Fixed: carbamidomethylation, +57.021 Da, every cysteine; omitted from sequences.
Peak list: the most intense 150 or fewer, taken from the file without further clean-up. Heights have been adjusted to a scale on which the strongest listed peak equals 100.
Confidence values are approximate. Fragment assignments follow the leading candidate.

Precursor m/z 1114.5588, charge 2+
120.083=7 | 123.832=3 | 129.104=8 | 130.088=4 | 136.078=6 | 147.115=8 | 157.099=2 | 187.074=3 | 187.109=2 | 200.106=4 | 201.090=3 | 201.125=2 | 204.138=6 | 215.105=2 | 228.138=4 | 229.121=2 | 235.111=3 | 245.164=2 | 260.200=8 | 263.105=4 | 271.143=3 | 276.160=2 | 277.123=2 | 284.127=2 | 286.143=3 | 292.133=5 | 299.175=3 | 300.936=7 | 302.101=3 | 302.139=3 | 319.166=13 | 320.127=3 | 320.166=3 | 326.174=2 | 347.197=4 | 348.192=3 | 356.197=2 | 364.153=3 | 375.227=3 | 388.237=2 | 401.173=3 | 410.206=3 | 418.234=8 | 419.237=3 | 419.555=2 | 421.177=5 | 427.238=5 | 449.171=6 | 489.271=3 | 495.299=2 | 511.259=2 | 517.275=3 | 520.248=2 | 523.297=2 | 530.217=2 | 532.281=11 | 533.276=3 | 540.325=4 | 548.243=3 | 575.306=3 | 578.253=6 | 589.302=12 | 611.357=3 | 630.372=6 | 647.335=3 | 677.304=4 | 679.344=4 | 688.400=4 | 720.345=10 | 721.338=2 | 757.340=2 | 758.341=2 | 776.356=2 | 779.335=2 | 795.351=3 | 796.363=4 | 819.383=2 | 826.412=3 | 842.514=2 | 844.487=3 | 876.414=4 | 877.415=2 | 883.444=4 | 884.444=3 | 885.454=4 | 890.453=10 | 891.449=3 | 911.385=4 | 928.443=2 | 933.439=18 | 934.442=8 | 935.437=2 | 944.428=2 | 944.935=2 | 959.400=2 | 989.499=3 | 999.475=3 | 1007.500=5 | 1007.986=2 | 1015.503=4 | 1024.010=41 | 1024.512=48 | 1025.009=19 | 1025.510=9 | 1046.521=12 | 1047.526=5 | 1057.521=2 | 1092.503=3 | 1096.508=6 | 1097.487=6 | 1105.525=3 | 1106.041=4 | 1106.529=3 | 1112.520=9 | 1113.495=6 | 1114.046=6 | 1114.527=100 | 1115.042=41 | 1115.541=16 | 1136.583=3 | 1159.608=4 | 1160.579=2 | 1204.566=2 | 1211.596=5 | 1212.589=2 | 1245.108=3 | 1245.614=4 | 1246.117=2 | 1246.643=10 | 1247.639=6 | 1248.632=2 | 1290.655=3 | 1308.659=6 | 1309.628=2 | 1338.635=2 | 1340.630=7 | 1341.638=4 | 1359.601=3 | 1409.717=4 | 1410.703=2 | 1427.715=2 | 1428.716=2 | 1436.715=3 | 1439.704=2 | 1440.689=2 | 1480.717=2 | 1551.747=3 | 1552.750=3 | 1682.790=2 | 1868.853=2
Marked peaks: 147.12 [y1 +K], 204.14 [y2 +G], 348.19 [y4 +GS], 532.28 [y6 +PS], 589.30 [y7 +G], 720.35 [y8 +M], 890.45 [y10 +GI], 1136.58 [y12 +FV], 1308.66 [y14 +GD], 1551.75 [y16 +DK], 1007.50 [y20++], 215.11 [b2 +DV], 302.14 [b3 +S], 578.25 [b5 +FE], 1092.50 [b10], 1338.64 [b12 +FV], 129.10 [y1-H2O], 130.09 [y1-NH3], 1290.66 [y14-H2O], 284.13 [b3-H2O], 187.11 [a2], 1105.53 [precursor-H2O++], 1106.04 [precursor-NH3++], 320.13 [int. GDF], 364.15 [int. SFE], 120.08 [immonium F], 891.45 [y10 M+1], 1552.75 [y16 M+1]
Leading candidate: DVSFEVDKGDFVGIMGPSGSGK (confidence 90%)
PTMs: none | Chemical formula: C97H150N24O34S | Precursor mass error: +25.3 ppm | Share of listed intensity explained: 16% | Backbone bonds with an ion: 13 of 21 | Source protein: ABC transporter (ATP-binding protein) efflux of cationic peptides bacitracin ABC efflux transporter (yxdL, A0A1D2L950) | Residues: 28-49 | Species: Brochothrix thermosphacta | Residues whose order the peaks leave open: D1-V2, F4-E5, D7-K8, G9-D10, F11-V12, G13-I14, P17-S18, G19-S20

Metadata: Sample conditions: material: bacterial cells; medium: meat simulation medium; time: exponential growth phase. Digestion protease: trypsin. Mass spectrometer Q Exactive HF-X, fragmentation HCD.